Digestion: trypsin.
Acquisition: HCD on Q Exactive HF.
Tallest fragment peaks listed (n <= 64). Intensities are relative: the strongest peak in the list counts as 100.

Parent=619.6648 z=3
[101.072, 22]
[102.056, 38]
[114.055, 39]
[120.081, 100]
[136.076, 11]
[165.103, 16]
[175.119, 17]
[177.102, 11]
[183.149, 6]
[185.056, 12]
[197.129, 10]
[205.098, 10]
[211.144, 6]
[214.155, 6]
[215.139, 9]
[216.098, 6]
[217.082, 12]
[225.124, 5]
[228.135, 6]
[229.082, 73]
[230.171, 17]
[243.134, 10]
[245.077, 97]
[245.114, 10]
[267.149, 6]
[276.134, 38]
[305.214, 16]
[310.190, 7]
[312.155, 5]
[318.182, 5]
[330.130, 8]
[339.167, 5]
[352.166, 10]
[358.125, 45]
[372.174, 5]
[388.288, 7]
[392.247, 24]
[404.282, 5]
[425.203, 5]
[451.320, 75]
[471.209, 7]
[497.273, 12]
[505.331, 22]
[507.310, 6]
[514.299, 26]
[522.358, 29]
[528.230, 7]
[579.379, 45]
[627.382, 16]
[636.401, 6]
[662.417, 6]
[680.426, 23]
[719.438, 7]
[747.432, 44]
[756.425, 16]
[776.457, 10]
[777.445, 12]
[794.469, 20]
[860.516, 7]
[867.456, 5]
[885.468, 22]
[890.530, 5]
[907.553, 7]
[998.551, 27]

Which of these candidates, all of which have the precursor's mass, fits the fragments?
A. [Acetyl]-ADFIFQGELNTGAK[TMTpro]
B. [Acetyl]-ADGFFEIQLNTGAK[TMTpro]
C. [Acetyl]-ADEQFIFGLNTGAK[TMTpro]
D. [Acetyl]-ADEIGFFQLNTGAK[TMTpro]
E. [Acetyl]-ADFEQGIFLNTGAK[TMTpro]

D ([Acetyl]-ADEIGFFQLNTGAK[TMTpro]).

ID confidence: high
What each peak is:
101.07,Q immonium
102.06,E immonium
114.06,b(1)
120.08,F immonium
177.10,int. GF-CO
205.10,int. GF
215.14,int. EI-CO
216.10,int. NT
217.08,int. DE-CO
225.12,int. EI-H2O
228.14,int. LN
229.08,b(2)
243.13,int. EI
245.08,int. DE
276.13,int. FQ
305.21,intact tag
318.18,int. IGF
330.13,a(3)
352.17,int. GFF
358.13,b(3)
451.32,y(1)
471.21,b(4)
505.33,y(2)-NH3
522.36,y(2)
528.23,b(5)
579.38,y(3)
662.42,y(4)-H2O
680.43,y(4)
776.46,y(5)-H2O
777.45,y(5)-NH3
794.47,y(5)
890.53,y(6)-NH3
907.55,y(6)
Likely interfering peptide: [TMTpro]-SLNQILEEIPLER [z=3] - y(1) 175.12, y(4) 514.30, y(5) 627.38, b(4) 747.43, y(6) 756.43, b(5) 860.52, y(7) 885.47, y(8) 998.55